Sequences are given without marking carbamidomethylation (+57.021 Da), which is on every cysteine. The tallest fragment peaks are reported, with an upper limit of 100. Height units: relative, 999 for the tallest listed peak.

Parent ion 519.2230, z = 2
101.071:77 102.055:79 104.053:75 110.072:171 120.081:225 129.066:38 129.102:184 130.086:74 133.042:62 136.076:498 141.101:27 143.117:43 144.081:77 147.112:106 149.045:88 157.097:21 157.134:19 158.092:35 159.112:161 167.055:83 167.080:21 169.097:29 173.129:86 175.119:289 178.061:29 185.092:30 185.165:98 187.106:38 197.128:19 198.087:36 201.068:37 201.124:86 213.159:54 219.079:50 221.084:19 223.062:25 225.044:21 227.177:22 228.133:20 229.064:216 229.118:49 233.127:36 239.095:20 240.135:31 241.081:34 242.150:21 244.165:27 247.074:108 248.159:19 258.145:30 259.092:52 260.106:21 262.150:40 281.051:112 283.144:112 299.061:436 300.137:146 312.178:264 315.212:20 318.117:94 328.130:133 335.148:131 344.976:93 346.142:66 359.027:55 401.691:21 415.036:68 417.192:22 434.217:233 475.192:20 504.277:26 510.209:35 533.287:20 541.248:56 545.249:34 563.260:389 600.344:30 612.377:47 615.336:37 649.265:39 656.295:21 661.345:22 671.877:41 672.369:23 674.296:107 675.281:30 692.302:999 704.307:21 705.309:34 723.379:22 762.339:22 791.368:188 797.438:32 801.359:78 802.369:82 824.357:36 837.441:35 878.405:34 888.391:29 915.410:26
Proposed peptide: (+27.99)-MSVEEVCR (85%)
Modified residues: formylation on the N-terminus | Chemical formula: C40H68N12O16S2 | Calculated mass: 1036.4318 Da | Mass error: -0.3 ppm | Share of listed intensity explained: 39% | Bond coverage: 7 of 7 | Protein match: Sodium/potassium-transporting ATPase subunit alpha-3 (Atp1a3, Q6PIC6) | Species: Mus musculus | Measured neutral mass: 1036.431 Da | Order taken from the database: none
Explained peaks: 102.055 = immonium E; 104.053 = immonium M; 133.042 = immonium C(cam); 158.092 = y1-NH3; 175.119 = y1; 219.079 = a2; 229.064 = b2-H2O; 247.074 = b2; 328.130 = b3-H2O; 335.148 = y2; 346.142 = b3; 417.192 = y3-NH3; 434.217 = y3; 545.249 = y4-H2O; 563.260 = y4; 674.296 = y5-H2O; 675.281 = y5-NH3; 692.302 = y5; 791.368 = y6; 878.405 = y7

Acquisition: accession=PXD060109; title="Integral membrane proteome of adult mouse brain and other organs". Species: Mus musculus. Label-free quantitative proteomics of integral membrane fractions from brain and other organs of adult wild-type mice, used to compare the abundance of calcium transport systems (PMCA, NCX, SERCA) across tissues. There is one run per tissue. The sample: genotype: wild type; material: forebrain; extract: integral membrane fraction (carbonate-extracted); time: adult. Proteins were subjected to digestion with trypsin.